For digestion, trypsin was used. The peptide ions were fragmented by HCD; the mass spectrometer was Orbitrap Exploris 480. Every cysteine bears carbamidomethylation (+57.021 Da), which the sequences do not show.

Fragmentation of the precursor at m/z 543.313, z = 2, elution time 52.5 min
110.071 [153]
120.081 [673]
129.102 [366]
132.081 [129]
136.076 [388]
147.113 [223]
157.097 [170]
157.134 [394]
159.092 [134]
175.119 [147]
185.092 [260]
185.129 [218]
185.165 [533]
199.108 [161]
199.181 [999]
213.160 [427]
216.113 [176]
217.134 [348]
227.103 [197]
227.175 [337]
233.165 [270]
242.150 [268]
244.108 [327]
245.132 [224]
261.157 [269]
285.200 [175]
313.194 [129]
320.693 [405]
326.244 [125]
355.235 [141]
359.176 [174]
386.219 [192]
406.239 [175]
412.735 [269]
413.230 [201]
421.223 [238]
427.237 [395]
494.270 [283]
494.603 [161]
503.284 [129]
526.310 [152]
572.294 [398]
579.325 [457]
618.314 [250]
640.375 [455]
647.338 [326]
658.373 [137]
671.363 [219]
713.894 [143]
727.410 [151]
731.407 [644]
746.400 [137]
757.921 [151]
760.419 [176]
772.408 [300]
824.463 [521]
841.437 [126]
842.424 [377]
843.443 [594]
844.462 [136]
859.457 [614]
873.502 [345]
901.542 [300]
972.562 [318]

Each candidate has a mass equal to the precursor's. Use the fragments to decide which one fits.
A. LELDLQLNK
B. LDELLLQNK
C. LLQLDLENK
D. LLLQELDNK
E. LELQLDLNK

LLQLDLENK, listed as C. Matched b and y ions stand at 2 for A, 2 for B, 8 for C, 5 for D and 2 for E.

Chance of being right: 0.99
Ions assigned: 129.10 [y1-H2O] | 147.11 [y1] | 199.18 [a2] | 227.18 [b2] | 261.16 [y2] | 355.24 [b3] | 421.22 [y7-H2O++] | 503.28 [y4] | 618.31 [y5] | 731.41 [y6] | 841.44 [y7-H2O] | 842.42 [y7-NH3] | 859.46 [y7]
Probably co-isolated: LVLLGESAVGK (2+), giving 213.16 [b2] | 326.24 [b3] | 647.34 [y7] | 760.42 [y8] | 873.50 [y9]